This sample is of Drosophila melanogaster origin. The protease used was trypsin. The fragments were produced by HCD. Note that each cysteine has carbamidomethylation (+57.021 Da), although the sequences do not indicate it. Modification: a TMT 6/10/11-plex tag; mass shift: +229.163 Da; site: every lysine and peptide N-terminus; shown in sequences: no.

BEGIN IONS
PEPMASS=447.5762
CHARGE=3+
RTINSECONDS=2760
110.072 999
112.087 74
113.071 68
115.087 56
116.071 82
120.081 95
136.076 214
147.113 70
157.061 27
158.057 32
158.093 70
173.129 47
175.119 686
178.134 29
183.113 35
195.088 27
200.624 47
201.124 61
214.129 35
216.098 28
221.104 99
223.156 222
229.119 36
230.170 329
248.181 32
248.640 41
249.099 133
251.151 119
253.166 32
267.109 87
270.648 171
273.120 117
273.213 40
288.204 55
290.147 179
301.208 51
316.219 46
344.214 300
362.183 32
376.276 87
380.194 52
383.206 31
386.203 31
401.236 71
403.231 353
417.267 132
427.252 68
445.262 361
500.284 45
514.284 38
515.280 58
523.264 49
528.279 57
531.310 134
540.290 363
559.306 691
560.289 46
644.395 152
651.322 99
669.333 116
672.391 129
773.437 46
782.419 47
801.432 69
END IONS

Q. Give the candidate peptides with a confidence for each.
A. NTNLEHIDR, secure

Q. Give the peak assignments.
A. 110.07 immonium H | 112.09 immonium R-NH3 | 158.09 y1-NH3 | 175.12 y1 | 201.12 int. ID-CO | 216.10 int. TN | 223.16 int. HI-CO | 229.12 int. ID | 230.17 whole tag | 249.10 int. EH-H2O | 251.15 int. HI | 267.11 int. EH | 270.65 y4^2 | 273.12 y2-NH3 | 290.15 y2 | 316.22 a1 | 344.21 b1 | 362.18 int. LEH-H2O | 380.19 int. LEH | 386.20 y3-NH3 | 403.23 y3 | 417.27 a2 | 427.25 b2-H2O | 445.26 b2 | 523.26 y4-NH3 | 531.31 a3 | 540.29 y4 | 559.31 b3 | 644.40 a4 | 651.32 y5-H2O | 669.33 y5 | 672.39 b4 | 773.44 a5 | 782.42 y6 | 801.43 b5

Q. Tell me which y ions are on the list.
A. y1, y2, y3, y4, y5 and y6.

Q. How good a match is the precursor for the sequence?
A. The mass error is +1.5 ppm, as the calculated m/z is 447.5755.